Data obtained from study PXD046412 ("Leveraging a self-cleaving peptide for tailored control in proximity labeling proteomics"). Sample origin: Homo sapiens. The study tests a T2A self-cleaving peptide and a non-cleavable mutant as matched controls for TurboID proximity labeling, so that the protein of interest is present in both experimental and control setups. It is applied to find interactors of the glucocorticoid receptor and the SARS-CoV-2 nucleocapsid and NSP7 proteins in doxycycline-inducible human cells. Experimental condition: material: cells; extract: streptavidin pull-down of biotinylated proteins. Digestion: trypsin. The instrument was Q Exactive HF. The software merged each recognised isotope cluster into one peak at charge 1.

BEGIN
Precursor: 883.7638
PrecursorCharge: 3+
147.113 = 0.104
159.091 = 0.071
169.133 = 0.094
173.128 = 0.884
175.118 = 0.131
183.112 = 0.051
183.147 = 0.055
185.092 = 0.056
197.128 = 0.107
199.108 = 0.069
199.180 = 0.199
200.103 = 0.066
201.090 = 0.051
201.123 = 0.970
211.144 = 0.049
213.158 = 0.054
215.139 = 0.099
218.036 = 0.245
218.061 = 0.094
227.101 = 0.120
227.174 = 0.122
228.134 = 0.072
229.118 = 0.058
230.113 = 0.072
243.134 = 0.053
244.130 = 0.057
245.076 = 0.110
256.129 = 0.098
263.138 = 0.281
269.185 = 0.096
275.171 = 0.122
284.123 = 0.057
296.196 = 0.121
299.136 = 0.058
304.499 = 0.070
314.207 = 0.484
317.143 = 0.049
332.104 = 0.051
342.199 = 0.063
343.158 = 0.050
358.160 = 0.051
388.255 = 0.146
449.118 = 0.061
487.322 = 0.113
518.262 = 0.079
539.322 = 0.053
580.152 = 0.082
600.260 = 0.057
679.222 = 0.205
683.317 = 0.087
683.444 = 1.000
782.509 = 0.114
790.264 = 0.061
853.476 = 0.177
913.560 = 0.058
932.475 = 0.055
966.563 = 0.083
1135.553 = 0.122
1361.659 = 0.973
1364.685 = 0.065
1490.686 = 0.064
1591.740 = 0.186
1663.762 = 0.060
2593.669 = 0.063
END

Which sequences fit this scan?
SILIDESTQATEPEC[+119.0041]MVPVVLGAK
Confidence in the match: 90%

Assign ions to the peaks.
147.113 y1+
169.133 internal VP-CO
173.128 a2+
183.112 b2-H2O+
197.128 internal VP
199.108 internal EP-CO
199.180 internal IL-CO
200.103 internal QA
201.123 b2+
213.158 internal VL
227.101 internal EP
227.174 internal IL
229.118 internal ID
230.113 internal TQ
245.076 internal DE
275.171 y3+
296.196 b3-H2O+
299.136 internal STQ-H2O
314.207 b3+
317.143 internal STQ
342.199 internal LID
358.160 internal IDE
388.255 y4+
449.118 internal PEC[+119.0041]
487.322 y5+
580.152 internal PEC[+119.0041]M
679.222 internal PEC[+119.0041]MV
683.444 y7+
782.509 y8+
913.560 y9+
1135.553 y10+
1361.659 y12+
1490.686 y13+
1591.740 y14+

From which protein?
Regulator of nonsense transcripts 1 (UPF1, Q92900), residues 643 to 666.

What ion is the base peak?
What appears at m/z 683.444 is y7+, namely the last 7 residues (PVVLGAK), charge 1+.

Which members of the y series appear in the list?
y1, y3, y4, y5, y7, y8, y9, y10, y12, y13 and y14.

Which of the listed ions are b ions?
b2 and b3.